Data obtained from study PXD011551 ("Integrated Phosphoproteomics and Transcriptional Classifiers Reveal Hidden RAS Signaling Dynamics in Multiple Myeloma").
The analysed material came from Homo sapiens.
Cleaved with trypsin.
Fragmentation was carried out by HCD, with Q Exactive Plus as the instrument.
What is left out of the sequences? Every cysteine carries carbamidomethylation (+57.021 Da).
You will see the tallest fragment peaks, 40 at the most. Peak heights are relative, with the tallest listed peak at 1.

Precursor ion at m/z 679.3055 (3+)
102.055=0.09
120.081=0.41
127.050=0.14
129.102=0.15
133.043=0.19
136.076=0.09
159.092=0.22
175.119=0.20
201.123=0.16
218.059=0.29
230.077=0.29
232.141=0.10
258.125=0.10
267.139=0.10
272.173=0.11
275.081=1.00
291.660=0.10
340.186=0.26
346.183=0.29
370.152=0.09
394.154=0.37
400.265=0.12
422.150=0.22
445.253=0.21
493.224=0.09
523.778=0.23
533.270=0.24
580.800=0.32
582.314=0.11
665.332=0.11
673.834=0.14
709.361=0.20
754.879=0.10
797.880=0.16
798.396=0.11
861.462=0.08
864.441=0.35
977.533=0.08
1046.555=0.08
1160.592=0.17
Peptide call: CGGFVAWNS(+79.97)LGQPHVNGR
Match probability: 0.99
Modified residues: phosphorylation on S9
Chemical formula: C85H127N28O27PS
Monoisotopic mass: 2034.8884 Da
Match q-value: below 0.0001
Source protein: Protein phosphatase Mn(2+)-dependent 1K (PPM1K, Q8N3J5)
Position in protein: 240-257
Organism: Homo sapiens
Neutral mass: 2034.895 Da
Residues whose order the peaks leave open: C1-G2, V5-S9, G11-Q12
Identified fragments:
* 120.081 = immonium F
* 133.043 = a(1)
* 159.092 = immonium W
* 175.119 = y(1)
* 218.059 = b(2)
* 232.141 = y(2)
* 258.125 = internal-AW
* 275.081 = b(3)
* 291.660 = y(5)²⁺
* 340.186 = y(6)²⁺
* 346.183 = y(3)
* 394.154 = a(4)
* 422.150 = b(4)
* 445.253 = y(4)
* 523.778 = y(10)-H3PO4²⁺
* 580.800 = y(11)-H3PO4²⁺
* 582.314 = y(5)
* 673.834 = y(12)-H3PO4²⁺
* 709.361 = y(13)-H3PO4²⁺
* 864.441 = y(8)
* 977.533 = y(9)
* 1046.555 = y(10)-H3PO4
* 1160.592 = y(11)-H3PO4